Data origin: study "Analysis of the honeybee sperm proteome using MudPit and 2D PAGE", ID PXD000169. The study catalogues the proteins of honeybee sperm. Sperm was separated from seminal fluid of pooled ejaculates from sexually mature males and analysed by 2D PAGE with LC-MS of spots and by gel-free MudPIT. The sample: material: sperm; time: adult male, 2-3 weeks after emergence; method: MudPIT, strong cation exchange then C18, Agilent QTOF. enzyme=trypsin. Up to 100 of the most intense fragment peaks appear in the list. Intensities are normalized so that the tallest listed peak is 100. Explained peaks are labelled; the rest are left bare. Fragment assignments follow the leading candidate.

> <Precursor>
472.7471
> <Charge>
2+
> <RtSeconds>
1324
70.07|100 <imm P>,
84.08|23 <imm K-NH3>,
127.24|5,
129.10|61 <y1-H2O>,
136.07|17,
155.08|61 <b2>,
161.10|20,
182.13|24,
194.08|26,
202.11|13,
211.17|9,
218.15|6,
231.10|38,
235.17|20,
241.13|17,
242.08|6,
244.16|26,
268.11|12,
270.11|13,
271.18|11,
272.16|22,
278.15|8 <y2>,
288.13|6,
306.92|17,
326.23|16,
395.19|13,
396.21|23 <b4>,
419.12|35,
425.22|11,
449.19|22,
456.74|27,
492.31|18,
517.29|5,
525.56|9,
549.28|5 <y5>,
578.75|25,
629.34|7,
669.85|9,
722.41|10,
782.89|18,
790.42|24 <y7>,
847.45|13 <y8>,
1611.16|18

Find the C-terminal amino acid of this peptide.
K = lysine.

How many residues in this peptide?
9 residues long.

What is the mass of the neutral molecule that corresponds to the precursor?
943.480 Da, obtained as 2 × (m/z − 1.00728).

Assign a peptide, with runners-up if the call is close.
PGIQVDGMK
How sure: confident
Other possibilities: none in contention

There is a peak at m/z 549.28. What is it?
m/z 549.28 represents y5, namely the last 5 residues (VDGMK), charge 1+.

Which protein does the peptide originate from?
pyruvate dehydrogenase (acetyl-transferring) (LOC100578735, A0A7M7H141), residues 195 to 203.

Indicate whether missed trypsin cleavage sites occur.
No.